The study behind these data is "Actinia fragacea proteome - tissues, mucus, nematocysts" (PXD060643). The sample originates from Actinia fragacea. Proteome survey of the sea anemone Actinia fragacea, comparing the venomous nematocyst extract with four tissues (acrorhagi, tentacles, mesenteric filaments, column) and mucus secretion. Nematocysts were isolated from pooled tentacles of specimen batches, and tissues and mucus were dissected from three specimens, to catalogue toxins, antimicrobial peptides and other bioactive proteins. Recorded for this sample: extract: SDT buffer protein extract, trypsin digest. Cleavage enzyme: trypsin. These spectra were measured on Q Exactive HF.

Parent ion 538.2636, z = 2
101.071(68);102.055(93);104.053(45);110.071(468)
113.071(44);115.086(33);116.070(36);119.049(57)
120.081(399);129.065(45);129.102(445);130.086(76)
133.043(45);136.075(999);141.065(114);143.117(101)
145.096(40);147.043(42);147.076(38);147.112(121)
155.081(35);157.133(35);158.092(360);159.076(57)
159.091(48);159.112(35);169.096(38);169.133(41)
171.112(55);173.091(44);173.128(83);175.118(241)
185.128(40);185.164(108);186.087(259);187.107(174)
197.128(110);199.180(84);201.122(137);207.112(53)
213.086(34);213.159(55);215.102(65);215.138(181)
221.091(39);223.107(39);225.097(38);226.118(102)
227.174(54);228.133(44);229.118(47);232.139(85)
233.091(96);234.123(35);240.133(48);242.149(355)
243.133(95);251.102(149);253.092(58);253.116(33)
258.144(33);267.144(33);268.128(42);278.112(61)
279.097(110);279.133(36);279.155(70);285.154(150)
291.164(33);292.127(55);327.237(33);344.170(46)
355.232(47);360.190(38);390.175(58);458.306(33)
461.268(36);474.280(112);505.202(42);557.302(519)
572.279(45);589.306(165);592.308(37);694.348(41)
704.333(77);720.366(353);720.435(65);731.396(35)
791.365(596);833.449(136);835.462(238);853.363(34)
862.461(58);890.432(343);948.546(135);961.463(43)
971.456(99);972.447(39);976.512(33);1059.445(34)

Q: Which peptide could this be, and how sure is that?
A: NAVSDDLWR
Assignment confidence: 0.99

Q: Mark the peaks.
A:
a2: 158.092
imm W: 159.091
y1: 175.118
b2: 186.087
AVS-H2O internal: 240.133
AVS internal: 258.144
b3-H2O: 267.144
b3-NH3: 268.128
b3: 285.154
y2-NH3: 344.170
y3: 474.280
y4-NH3: 572.279
y4: 589.306
y5: 704.333
y6: 791.365
y7: 890.432
y8: 961.463

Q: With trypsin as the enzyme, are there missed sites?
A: No missed cleavages.

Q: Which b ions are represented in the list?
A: b2 and b3.